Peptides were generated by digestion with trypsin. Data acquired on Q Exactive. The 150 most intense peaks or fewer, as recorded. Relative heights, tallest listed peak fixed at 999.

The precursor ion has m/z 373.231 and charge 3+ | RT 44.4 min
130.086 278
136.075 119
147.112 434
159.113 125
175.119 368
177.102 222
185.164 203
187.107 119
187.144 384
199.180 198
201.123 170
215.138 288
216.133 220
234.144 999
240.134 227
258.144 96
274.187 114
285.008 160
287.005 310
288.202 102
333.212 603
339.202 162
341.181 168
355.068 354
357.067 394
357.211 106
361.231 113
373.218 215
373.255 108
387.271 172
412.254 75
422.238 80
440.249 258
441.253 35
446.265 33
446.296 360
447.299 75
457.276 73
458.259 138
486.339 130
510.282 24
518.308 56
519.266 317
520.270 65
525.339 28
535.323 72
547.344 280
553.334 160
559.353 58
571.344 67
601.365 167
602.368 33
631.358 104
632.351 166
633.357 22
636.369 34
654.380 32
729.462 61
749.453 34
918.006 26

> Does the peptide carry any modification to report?
None to report.

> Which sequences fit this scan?
EKVTLTLVSK
Probability correct: 99%

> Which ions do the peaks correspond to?
y1-NH3 130.086, y1 147.112, internal VS-CO 159.113, internal VS 187.107, internal VT 201.123, y4-NH3 2+ 215.138, y2-H2O 216.133, y2 234.144, b2-H2O 240.134, b2 258.144, y3 333.212, b3-H2O 339.202, b3 357.211, b4-H2O 440.249, b4-H2O 13C 441.253, y4 446.296, y4 13C 447.299, b4 458.259, y5 547.344, b5-H2O 553.334, b5 571.344, b6-H2O 654.380

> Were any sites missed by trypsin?
Uncut after K2; total 1.